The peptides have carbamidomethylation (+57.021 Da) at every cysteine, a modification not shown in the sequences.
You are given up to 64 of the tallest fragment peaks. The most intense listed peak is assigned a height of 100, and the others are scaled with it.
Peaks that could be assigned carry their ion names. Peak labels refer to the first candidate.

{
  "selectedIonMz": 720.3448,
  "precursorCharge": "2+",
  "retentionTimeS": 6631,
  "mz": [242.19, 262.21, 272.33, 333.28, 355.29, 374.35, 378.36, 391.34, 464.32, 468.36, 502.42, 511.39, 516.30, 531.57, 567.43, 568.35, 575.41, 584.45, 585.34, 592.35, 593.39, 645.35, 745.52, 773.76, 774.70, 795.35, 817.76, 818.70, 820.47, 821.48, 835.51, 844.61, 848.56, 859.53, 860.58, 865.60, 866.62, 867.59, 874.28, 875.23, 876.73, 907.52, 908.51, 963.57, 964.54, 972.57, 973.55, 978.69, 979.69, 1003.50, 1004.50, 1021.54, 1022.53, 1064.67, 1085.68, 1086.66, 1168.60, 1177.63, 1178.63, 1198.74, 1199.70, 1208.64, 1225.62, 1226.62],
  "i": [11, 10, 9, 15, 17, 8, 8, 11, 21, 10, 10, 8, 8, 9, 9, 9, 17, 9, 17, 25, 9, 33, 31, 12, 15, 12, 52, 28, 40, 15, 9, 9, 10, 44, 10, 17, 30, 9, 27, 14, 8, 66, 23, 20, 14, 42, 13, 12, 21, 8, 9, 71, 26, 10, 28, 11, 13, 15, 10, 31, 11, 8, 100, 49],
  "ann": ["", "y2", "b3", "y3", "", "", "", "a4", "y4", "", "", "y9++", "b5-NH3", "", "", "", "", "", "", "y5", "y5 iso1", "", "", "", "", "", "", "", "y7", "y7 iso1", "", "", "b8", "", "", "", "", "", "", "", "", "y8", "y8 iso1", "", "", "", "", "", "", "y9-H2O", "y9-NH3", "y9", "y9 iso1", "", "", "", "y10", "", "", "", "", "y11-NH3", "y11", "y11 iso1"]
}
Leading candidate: TLGFNSLDQMADK
Reliability: secure
Modifications: none | Calculated mass: 1438.6762 Da | Precursor error: -0.8 ppm | Intensity explained: 43% | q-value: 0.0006 | Neutral mass: 1438.675 Da

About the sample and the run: The sample: organism: Bdellovibrio bacteriovorus; material: cells; extract: sucrose gradient top fraction (soluble cytosolic proteins); method: LTQ Orbitrap Velos, CID, 120 min stepped gradient. Proteins were cut into peptides with trypsin. Fragmented using CID. Low-resolution MS/MS; allow 0.5 m/z on fragment masses.